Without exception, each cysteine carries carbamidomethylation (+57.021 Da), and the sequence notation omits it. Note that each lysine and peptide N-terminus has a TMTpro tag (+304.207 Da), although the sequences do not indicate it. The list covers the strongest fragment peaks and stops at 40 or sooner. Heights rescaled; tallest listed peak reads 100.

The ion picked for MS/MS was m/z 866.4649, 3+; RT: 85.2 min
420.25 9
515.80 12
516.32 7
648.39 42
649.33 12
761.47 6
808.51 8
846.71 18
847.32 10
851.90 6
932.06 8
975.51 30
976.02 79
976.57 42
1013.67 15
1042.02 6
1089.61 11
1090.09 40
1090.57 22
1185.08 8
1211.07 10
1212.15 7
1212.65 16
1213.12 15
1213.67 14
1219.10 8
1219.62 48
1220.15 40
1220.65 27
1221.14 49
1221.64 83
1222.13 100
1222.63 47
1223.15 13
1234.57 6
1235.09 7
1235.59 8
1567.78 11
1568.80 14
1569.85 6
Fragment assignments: 516.32 [y4], 1567.78 [y14], 976.02 [y17^2 +LLR], 1089.61 [y19^2 +LD], 420.25 [b1 +D], 648.39 [b3 +LD], 761.47 [b4 +L], 515.80 [b6^2 +LR], 1042.02 [b16^2], 808.51 [b19^3 +HFG], 1090.57 [y10-NH3], 649.33 [b3+i]
Ranking:
1. DLDLLRPIYSQTAAYGHFGR - 0.90
Elemental formula: C112[13C]7H182N30[15N]2O33 | Theoretical neutral mass: 2596.3723 Da | Error: +0.2 ppm | Share of listed intensity explained: 24% | Cleavages seen: 6 of 19 | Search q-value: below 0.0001 | Observed mass: 2596.373 Da

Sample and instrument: Species of origin: Streptomyces formicae. Conditions of this sample: material: whole-cell biomass; medium: SFM agar; time: 5 days growth. Peptides were generated by digestion with trypsin. Setup: Orbitrap Eclipse, CID. Low-resolution MS/MS; allow 0.5 m/z on fragment masses.